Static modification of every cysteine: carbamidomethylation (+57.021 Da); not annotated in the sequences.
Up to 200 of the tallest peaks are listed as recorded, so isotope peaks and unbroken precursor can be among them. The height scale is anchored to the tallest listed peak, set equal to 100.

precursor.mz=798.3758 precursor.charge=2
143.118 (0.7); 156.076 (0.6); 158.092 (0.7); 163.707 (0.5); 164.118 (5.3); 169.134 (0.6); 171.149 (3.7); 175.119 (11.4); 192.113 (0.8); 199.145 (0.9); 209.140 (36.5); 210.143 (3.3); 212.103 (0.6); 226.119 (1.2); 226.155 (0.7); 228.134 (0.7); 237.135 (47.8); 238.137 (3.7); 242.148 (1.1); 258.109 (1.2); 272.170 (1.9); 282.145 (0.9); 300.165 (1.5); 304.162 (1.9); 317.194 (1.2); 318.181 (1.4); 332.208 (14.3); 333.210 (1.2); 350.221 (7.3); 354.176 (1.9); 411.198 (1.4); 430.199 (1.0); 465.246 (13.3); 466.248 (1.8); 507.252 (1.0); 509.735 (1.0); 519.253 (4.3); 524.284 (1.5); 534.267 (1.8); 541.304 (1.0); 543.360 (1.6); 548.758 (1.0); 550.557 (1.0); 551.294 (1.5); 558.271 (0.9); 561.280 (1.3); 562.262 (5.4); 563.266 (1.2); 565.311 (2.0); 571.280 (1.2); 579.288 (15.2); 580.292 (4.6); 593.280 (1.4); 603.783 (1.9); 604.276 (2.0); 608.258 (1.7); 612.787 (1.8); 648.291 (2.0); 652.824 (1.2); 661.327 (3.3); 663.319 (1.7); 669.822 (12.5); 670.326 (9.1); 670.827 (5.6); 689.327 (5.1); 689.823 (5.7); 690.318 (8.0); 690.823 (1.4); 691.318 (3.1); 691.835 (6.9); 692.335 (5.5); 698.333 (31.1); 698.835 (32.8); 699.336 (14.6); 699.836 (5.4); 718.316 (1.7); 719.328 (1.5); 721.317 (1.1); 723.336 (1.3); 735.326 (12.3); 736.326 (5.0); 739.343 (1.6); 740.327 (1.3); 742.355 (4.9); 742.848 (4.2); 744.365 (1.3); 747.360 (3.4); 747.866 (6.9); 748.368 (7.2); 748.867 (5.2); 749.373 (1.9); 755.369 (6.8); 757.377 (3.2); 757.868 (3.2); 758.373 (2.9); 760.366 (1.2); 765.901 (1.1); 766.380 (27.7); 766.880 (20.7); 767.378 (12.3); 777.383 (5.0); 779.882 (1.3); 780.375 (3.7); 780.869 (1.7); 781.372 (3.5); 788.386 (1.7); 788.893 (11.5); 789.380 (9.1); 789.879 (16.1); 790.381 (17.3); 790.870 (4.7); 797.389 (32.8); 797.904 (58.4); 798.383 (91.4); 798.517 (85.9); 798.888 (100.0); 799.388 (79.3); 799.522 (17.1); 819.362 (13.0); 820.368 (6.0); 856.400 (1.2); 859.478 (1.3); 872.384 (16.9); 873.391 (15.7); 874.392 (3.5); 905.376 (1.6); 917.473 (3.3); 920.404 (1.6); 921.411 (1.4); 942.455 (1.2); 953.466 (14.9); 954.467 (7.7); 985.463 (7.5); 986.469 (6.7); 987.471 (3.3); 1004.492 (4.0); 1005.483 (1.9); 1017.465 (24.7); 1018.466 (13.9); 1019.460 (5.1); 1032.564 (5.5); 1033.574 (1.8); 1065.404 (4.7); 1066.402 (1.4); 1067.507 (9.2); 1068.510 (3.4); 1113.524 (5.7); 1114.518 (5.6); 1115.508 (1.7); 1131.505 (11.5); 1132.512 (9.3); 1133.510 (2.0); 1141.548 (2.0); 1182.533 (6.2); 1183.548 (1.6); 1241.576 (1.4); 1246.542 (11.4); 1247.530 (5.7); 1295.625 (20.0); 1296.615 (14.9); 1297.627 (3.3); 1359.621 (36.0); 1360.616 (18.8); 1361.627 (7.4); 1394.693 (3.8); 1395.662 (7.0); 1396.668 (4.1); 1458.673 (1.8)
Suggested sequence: HVLDNPTPEM[Oxidation]EAAR - secure, 99%
Molecular formula: C66H106N20O24S
Precursor mass error: -2.4 ppm
Intensity explained: 37%
Bonds covered: 10 of 13
Protein match: SLAIN motif-containing protein 1 (SLAIN1, Q8ND83)
Measured neutral mass: 1594.737 Da
Residues the ladder does not order: P8-E9, M10-E11
Ions assigned:
175.119 y1
317.194 y3
593.280 y5
819.362 y7
920.404 y8
1017.465 y9
1131.505 y10
1246.542 y11
1359.621 y12
1458.673 y13
237.135 b2
350.221 b3
465.246 b4
579.288 b5
777.383 b7
158.092 y1-NH3
300.165 y3-NH3
755.369 y7-CH4SO
953.466 y9-CH4SO
1067.507 y10-CH4SO
1182.533 y11-CH4SO
1295.625 y12-CH4SO
1394.693 y13-CH4SO
332.208 b3-H2O
561.280 b5-H2O
562.262 b5-NH3
760.366 b7-NH3
985.463 b9-H2O
209.140 a2
551.294 a5
766.380 precursor-CH4SO 2+
789.380 precursor-H2O 2+
789.879 precursor-NH3 2+
212.103 int. NP
210.143 a2 iso1
238.137 b2 iso1
333.210 b3-H2O iso1
466.248 b4 iso1
563.266 b5-NH3 iso1
580.292 b5 iso1
766.880 precursor-CH4SO 2+ iso1
767.378 precursor-CH4SO 2+ iso2
790.381 precursor-NH3 2+ iso1
820.368 y7 iso1
921.411 y8 iso1
954.467 y9-CH4SO iso1
986.469 b9-H2O iso1
987.471 b9-H2O iso2
1018.466 y9 iso1
1068.510 y10-CH4SO iso1
1132.512 y10 iso1
1133.510 y10 iso2
1360.616 y12 iso1
1361.627 y12 iso2
Another precursor seems to contribute: VVGPQQLHSETNER, 2+, precursor 797.40. Ions: b2 199.145, y2 304.162, y4 519.253, y5 648.291, y6 735.326, b8 859.478, y7 872.384, y9 1113.524, y12 1395.662

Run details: Source species: Homo sapiens. Sample details: run type: fraction series; strain: Jurkat; material: cell lysate; extract: ubiquitinated peptides (COFRADIC enrichment); method: Q Exactive. Digested with trypsin. Precursors were fragmented using HCD.